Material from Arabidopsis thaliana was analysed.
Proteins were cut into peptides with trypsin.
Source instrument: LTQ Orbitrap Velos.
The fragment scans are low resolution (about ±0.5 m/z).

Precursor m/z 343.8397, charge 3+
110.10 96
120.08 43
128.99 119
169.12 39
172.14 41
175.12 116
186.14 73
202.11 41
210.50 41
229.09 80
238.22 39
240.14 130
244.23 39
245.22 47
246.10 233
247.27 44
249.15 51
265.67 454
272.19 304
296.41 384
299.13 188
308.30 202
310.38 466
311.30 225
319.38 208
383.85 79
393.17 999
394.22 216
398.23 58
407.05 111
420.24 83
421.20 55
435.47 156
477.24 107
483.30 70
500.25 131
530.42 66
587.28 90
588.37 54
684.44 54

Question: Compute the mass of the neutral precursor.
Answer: Result 1028.497 Da; calc: (m/z − 1.00728) × 3.

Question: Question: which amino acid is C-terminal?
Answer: R = arginine.

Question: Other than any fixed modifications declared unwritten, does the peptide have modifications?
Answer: Yes. What should be reported: carbamidomethylation on C1.

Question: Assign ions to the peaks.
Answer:
  175.12 y1
  246.10 y2
  393.17 y3
  265.67 y4++
  587.28 y5
  684.44 y6
  407.05 y7++
  435.47 y8++
  500.25 b5
  319.38 b6++
  310.38 b6-H2O++
  110.10 imm(H)
  120.08 imm(F)
  394.22 y3 iso1

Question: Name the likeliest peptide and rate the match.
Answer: C[Carbamidomethyl]GKPGHFAR - 99%

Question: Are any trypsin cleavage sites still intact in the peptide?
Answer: No.

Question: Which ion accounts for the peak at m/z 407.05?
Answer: The ion observed at m/z 407.05 is y7++. It represents the last 7 residues (KPGHFAR), charge 2+.

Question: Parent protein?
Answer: Glycine-rich RNA-binding protein RZ1A (RZ1A, Q9LIN3), residues 123 to 131 (not unique: other genes encoding it, 7).